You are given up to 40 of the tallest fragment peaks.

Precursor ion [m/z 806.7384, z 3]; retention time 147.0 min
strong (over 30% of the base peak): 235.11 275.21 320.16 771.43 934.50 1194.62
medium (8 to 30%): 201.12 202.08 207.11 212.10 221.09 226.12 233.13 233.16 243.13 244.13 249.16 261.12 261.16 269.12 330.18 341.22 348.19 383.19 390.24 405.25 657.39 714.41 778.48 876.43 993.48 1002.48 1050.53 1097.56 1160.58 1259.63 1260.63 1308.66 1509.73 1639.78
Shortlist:
1) VGYLSFLESNNPYYGGPGIDKK - 0.99
Modified residues: none; Formula: C112H164N26O34; Monoisotopic mass: 2417.1903 Da; Error: +1.3 ppm; Intensity explained: 82%; Cleavages seen: 13 of 21; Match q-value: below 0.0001; Protein's organism: Chlorobaculum tepidum; Observed mass: 2417.193 Da
Labelled peaks:
201.12 internal LS
202.08 internal SN
207.11 internal SF-CO
212.10 internal NP
221.09 internal GY
233.13 internal PY-CO
233.16 internal FL-CO
235.11 internal SF
243.13 internal LE
244.13 internal DK
261.12 internal PY
261.16 internal FL
269.12 internal GGPG
275.21 y2
320.16 b3
330.18 internal LSF-H2O
348.19 internal LSF
383.19 internal PGID
390.24 y3
657.39 y6
714.41 y7
771.43 y8
876.43 y16^2
934.50 y9
993.48 y18^2
1097.56 y10
1194.62 y11
1308.66 y12
1509.73 y14

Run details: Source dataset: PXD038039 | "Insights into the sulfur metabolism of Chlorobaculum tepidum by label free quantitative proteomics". The material is from Chlorobaculum tepidum TLS. Experimental condition: material: whole cell lysate; time: 20 hours post incubation. Proteins were cut into peptides with trypsin. Precursor fragmentation: HCD.